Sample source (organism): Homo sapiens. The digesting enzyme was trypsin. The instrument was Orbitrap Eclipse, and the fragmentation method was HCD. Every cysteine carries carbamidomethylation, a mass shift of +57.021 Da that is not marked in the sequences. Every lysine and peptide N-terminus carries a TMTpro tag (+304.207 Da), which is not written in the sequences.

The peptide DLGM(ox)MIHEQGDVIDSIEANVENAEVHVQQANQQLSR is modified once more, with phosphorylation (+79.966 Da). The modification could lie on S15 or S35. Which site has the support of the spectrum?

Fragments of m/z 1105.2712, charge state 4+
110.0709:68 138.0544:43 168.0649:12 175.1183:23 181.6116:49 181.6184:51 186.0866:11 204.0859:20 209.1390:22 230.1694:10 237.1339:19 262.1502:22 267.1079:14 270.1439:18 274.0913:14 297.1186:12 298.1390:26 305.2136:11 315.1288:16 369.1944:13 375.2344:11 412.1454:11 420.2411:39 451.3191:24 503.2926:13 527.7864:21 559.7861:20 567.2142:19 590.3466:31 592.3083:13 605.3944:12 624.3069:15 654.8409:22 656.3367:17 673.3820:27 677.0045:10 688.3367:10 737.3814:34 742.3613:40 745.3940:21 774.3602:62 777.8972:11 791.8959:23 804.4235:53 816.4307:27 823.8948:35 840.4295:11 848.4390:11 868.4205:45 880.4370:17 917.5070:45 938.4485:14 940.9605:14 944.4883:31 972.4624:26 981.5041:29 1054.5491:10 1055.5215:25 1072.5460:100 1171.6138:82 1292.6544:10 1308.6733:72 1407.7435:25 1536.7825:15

The location is S15: DLGM(ox)MIHEQGDVIDS(ph)IEANVENAEVHVQQANQQLSR. With the modification on S15 there is a fit to y9 at 1072.5460, y10 at 1171.6138 and y11 at 1308.6733; with it on S35 there is not.

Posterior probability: 0.99
Annotated peaks:
imm H 110.0709
y1 175.1183
internal QG 186.0866
internal VH-CO 209.1390
internal VH 237.1339
y2 262.1502
internal HE 267.1079
internal EQG-H2O 297.1186
whole tag 305.2136
internal EQG 315.1288
y3 375.2344
b1 420.2411
y4 503.2926
b7²⁺ 559.7861
b3 590.3466
b8²⁺ 624.3069
y11²⁺ 654.8409
b4-CH4SO 673.3820
b9²⁺ 688.3367
b4 737.3814
y6 745.3940
b11²⁺ 774.3602
b5-CH4SO 804.4235
y7 816.4307
b12²⁺ 823.8948
a5 840.4295
b5 868.4205
b13²⁺ 880.4370
b6-CH4SO 917.5070
y8 944.4883
b15-H3PO4²⁺ 972.4624
b6 981.5041
y9-NH3 1055.5215
y9 1072.5460
y10 1171.6138
y11 1308.6733
y12 1407.7435
y13 1536.7825